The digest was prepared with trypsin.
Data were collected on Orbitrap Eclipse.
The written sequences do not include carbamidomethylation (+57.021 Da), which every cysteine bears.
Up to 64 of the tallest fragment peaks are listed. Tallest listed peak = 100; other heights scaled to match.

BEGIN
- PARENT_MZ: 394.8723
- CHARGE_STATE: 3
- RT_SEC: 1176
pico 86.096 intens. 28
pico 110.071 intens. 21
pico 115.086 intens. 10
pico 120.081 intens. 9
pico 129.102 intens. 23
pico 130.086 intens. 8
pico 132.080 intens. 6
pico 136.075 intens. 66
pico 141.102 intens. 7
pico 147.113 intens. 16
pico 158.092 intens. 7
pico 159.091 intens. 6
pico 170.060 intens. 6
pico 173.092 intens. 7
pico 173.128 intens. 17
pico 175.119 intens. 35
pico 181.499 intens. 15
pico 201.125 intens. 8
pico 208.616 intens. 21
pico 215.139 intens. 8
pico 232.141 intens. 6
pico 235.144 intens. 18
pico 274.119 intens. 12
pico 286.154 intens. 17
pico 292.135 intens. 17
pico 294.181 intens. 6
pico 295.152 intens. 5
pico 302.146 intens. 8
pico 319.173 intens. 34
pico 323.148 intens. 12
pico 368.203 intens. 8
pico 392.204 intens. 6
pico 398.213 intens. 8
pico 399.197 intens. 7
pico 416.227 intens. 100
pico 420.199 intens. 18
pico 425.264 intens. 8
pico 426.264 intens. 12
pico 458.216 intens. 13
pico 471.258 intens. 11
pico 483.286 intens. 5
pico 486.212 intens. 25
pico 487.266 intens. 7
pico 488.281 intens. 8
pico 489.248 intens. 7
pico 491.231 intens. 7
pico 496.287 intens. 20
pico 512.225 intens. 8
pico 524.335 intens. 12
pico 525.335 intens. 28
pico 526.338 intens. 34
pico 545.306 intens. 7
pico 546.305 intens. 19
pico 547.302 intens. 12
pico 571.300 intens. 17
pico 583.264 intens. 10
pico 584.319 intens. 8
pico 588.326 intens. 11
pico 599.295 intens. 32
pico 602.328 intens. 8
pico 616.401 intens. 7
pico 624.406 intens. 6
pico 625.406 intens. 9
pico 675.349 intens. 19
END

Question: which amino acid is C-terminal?
The residue is arginine (R).

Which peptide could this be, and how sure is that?
GGAHYLPAPSGR [0.99]

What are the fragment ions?
86.096: imm L/I, 110.071: imm H, 136.075: imm Y, 158.092: a3, 175.119: y1, 208.616: y4++, 232.141: y2, 295.152: a4, 302.146: y3-NH3, 319.173: y3, 323.148: b4, 398.213: y4-H2O, 399.197: y4-NH3, 416.227: y4, 458.216: a5, 486.212: b5, 487.266: y5, 571.300: a6, 584.319: y6, 599.295: b6

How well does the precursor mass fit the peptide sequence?
The deviation from the calculated m/z of 394.8720 is +0.8 ppm.

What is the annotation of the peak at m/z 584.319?
Identity of m/z 584.319: y6 - the last 6 residues (PAPSGR), charge 1+.

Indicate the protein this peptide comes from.
Dolichyl-diphosphooligosaccharide--protein glycosyltransferase (TGME49_203970, S8F2R5), residues 365 to 376.

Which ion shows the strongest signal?
The peak at m/z 416.227 belongs to y4, i.e. the last 4 residues (PSGR), charge 1+.